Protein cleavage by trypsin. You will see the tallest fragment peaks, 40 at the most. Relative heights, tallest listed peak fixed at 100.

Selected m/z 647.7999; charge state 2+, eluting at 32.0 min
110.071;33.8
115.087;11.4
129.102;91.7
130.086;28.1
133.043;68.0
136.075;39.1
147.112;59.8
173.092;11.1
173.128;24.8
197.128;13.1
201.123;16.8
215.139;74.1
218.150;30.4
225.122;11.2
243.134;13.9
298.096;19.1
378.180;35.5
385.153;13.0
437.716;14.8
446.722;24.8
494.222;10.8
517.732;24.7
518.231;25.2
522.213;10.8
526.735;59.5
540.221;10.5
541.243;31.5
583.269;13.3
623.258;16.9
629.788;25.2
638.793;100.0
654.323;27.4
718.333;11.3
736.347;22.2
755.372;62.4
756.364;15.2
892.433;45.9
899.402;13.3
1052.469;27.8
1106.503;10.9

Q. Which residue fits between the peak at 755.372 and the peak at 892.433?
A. The two peaks differ by 137.061; this matches histidine (H), residue mass 137.059.

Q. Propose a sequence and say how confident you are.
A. EIC(cam)HTLYC(cam)AK
Probability: 0.99
Alternative assignments: none

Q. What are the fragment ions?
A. 638.793 precursor-H2O++, 129.102 y1-H2O, 215.139 a2, 133.043 imm(C(cam)), 755.372 y6, 147.112 y1, 526.735 y8++, 892.433 y7, 136.075 imm(Y), 378.180 y3, 110.071 imm(H), 541.243 y4, 218.150 y2, 130.086 y1-NH3, 1052.469 y8, 654.323 y5, 518.231 y8-H2O++ iso1, 446.722 y7++, 517.732 y8-H2O++, 736.347 b6-H2O, 298.096 int. C(cam)H, 623.258 b5-H2O, 201.123 y2-NH3, 437.716 y7-H2O++, 243.134 b2, 899.402 b7-H2O, 583.269 y9++, 385.153 b3-H2O, 225.122 b2-H2O, 522.213 b4-H2O, 540.221 b4

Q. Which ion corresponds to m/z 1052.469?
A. That peak, m/z 1052.469, is y8: the last 8 residues (CHTLYCAK), charge 1+.

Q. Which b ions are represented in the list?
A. b2 and b4.

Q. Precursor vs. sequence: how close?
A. Theoretical m/z 647.7996; mass error +0.5 ppm.

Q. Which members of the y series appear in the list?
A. y1, y2, y3, y4, y5, y6, y7, y8 and y9.